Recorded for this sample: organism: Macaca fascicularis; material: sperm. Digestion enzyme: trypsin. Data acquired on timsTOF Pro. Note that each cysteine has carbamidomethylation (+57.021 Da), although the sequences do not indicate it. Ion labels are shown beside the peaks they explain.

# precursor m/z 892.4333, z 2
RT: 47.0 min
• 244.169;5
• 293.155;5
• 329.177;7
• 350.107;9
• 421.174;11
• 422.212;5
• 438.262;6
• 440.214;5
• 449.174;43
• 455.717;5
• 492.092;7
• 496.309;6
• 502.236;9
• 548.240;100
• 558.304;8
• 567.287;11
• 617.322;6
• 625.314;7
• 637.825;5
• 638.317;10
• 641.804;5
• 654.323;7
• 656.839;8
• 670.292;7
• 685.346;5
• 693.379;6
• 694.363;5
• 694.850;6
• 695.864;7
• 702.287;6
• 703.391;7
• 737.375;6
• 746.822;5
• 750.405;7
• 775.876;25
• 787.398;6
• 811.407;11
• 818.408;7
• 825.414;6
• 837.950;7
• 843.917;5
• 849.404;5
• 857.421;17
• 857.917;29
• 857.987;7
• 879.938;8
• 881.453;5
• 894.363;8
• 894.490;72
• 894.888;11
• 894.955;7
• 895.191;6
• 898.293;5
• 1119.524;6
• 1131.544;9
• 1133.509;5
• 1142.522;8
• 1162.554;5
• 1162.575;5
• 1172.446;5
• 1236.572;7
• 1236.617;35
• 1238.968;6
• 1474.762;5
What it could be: not identified